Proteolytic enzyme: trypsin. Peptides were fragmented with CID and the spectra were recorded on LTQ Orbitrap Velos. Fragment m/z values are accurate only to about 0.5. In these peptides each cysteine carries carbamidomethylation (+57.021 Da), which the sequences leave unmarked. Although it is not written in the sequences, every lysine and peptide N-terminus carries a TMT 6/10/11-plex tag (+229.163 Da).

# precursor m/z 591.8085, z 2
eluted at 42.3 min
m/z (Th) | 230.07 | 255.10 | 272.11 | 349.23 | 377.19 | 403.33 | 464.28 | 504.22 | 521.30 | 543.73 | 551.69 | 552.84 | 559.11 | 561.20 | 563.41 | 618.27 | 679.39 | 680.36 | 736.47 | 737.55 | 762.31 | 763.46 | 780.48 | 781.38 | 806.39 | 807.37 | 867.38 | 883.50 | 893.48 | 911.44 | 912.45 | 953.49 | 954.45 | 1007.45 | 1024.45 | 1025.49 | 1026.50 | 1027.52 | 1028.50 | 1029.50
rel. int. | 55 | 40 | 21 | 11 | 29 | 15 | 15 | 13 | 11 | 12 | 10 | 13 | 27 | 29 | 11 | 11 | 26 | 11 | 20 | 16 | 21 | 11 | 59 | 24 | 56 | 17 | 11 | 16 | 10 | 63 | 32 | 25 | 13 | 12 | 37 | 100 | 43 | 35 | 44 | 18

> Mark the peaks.
272.11	y2 +PR
403.33	y3 +M
504.22	y4 +T
618.27	y5 +N
806.39	y7 +ST
377.19	b1 +F
464.28	b2 +S
679.39	b4 +TN
780.48	b5 +T
911.44	b6 +M
762.31	b5-18
893.48	b6-18
349.23	a1
883.50	a6
680.36	b4 13C
763.46	b5-18 13C
781.38	b5 13C
807.37	y7 13C
912.45	b6 13C

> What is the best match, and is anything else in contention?
FSTNTMPR (prob. 0.99)

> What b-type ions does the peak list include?
b1, b2, b4, b5 and b6.